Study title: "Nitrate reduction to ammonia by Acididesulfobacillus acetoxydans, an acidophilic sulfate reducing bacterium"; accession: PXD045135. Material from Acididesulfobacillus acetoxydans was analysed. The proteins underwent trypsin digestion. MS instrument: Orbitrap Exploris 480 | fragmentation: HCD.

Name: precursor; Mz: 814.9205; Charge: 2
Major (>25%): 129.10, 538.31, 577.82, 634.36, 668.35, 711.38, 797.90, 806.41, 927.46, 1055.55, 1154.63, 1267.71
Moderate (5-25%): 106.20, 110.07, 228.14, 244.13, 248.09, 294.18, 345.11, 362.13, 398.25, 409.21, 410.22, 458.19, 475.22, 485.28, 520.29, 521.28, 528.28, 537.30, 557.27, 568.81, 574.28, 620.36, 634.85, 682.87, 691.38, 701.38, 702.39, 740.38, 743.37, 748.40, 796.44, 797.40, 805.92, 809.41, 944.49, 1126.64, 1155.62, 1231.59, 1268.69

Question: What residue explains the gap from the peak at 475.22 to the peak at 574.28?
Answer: The residue mass of valine (V) is 99.07, which matches the gap of 99.06.

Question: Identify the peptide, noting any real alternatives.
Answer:
* AGIRSPESEKVLNND - 99%

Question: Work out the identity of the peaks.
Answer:
806.41 precursor-NH3^2
1055.55 b10
927.46 b9
1154.63 b11
634.36 b12^2
577.82 b11^2
1267.71 b12
711.38 b7
691.38 b13^2
345.11 y3-NH3
362.13 y3
805.92 precursor-H2O^2
748.40 b14^2
682.87 b13-NH3^2
475.22 y4
702.39 y6
398.25 b4
568.81 b11-H2O^2
528.28 b10^2
248.09 y2
458.19 y4-NH3
485.28 b5
228.14 int(LN)
574.28 y5
1231.59 y11
557.27 y5-NH3